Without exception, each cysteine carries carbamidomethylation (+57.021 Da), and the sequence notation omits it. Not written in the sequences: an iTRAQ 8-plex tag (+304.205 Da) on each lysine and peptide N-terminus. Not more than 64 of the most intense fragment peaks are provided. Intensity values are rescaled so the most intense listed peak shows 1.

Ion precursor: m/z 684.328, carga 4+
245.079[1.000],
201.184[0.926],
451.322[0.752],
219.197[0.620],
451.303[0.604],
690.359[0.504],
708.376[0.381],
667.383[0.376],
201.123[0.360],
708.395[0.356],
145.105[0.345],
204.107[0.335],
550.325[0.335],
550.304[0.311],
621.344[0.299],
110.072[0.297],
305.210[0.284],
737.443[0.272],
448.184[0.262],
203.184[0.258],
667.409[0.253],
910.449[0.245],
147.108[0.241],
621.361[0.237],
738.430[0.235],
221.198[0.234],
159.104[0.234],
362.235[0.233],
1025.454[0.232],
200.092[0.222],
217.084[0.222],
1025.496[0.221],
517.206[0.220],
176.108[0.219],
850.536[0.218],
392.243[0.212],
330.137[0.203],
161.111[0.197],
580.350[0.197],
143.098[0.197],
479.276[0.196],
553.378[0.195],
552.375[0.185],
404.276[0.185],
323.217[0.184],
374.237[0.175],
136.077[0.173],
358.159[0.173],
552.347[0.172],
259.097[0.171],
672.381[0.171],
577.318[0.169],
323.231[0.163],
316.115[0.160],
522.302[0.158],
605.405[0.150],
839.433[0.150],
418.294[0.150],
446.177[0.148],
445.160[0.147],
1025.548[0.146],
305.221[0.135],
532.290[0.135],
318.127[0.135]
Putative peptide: SSAASMADIEDVDENDLSEK
Confidence: almost certain, 99%
Matched intensity: 26% | Residues the ladder does not order: I9-L17
What each peak is:
245.079[1.000] = unknown,
201.184[0.926] = unknown,
451.322[0.752] = y1,
219.197[0.620] = unknown,
451.303[0.604] = unknown,
690.359[0.504] = b5-18,
708.376[0.381] = b5,
667.383[0.376] = y3,
201.123[0.360] = unknown,
708.395[0.356] = unknown,
145.105[0.345] = unknown,
204.107[0.335] = unknown,
550.325[0.335] = unknown,
550.304[0.311] = b3,
621.344[0.299] = b4,
110.072[0.297] = unknown,
305.210[0.284] = tag ion,
737.443[0.272] = unknown,
448.184[0.262] = unknown,
203.184[0.258] = unknown,
667.409[0.253] = unknown,
910.449[0.245] = b7,
147.108[0.241] = unknown,
621.361[0.237] = unknown,
738.430[0.235] = unknown,
221.198[0.234] = unknown,
159.104[0.234] = unknown,
362.235[0.233] = unknown,
1025.454[0.232] = unknown,
200.092[0.222] = unknown,
217.084[0.222] = unknown,
1025.496[0.221] = b8,
517.206[0.220] = unknown,
176.108[0.219] = unknown,
850.536[0.218] = unknown,
392.243[0.212] = b1,
330.137[0.203] = unknown,
161.111[0.197] = unknown,
580.350[0.197] = y2,
143.098[0.197] = unknown,
479.276[0.196] = b2,
553.378[0.195] = unknown,
552.375[0.185] = unknown,
404.276[0.185] = unknown,
323.217[0.184] = unknown,
374.237[0.175] = unknown,
136.077[0.173] = unknown,
358.159[0.173] = int. DIE,
552.347[0.172] = unknown,
259.097[0.171] = unknown,
672.381[0.171] = unknown,
577.318[0.169] = unknown,
323.231[0.163] = unknown,
316.115[0.160] = unknown,
522.302[0.158] = unknown,
605.405[0.150] = unknown,
839.433[0.150] = b6,
418.294[0.150] = unknown,
446.177[0.148] = unknown,
445.160[0.147] = unknown,
1025.548[0.146] = unknown,
305.221[0.135] = unknown,
532.290[0.135] = b3-18,
318.127[0.135] = unknown

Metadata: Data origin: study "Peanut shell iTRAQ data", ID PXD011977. The sample originates from Arachis hypogaea. Conditions of this sample: run type: fraction series; material: shell; extract: high-pH reversed-phase peptide fraction; itraq channels: mixed treatment conditions. The digest was prepared with trypsin. For these measurements the instrument was TripleTOF 5600.